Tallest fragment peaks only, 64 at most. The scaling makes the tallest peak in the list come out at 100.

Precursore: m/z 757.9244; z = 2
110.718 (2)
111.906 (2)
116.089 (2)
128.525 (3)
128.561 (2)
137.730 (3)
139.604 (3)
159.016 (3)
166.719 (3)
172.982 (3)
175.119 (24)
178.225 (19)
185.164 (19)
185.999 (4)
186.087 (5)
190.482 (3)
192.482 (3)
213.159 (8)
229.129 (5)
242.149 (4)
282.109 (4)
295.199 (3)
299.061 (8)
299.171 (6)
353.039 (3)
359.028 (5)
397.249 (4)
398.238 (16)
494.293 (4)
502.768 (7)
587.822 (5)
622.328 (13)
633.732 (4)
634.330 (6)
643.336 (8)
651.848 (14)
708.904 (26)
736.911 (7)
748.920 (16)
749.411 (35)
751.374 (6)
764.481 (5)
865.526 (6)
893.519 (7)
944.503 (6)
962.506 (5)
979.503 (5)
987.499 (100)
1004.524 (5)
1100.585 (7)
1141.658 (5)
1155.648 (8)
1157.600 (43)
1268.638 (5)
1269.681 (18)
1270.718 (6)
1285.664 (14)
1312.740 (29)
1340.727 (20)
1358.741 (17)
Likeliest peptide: VLQGLPREYVNAR
Est. probability: 0.99
Mods: none | Protein's organism: Homo sapiens | Precursor neutral mass: 1513.834 Da | Order taken from the database: V1-L2, P6-R7, Y9-V10
What each peak is: 175.119 = y1 | 622.328 = y5 | 751.374 = y6 | 1004.524 = y8 | 502.768 = y8++ | 587.822 = y10++ | 651.848 = y11++ | 213.159 = b2 | 398.238 = b4 | 764.481 = b7 | 893.519 = b8 | 1155.648 = b10 | 1269.681 = b11 | 1340.727 = b12 | 229.129 = y2-NH3 | 987.499 = y8-NH3 | 1100.585 = y9-NH3 | 1157.600 = y10-NH3 | 1285.664 = y11-NH3 | 643.336 = y11-NH3++ | 494.293 = b5-NH3 | 185.164 = a2 | 865.526 = a8 | 1312.740 = a12 | 748.920 = precursor-H2O++ | 749.411 = precursor-NH3++ | 186.087 = internal-QG | 242.149 = internal-LQ | 299.171 = internal-LQG

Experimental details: Sample: Homo sapiens. Recorded for this sample: material: ErbB2 immunoprecipitate, gel band. The digesting enzyme was trypsin. Measured on Orbitrap Fusion (HCD).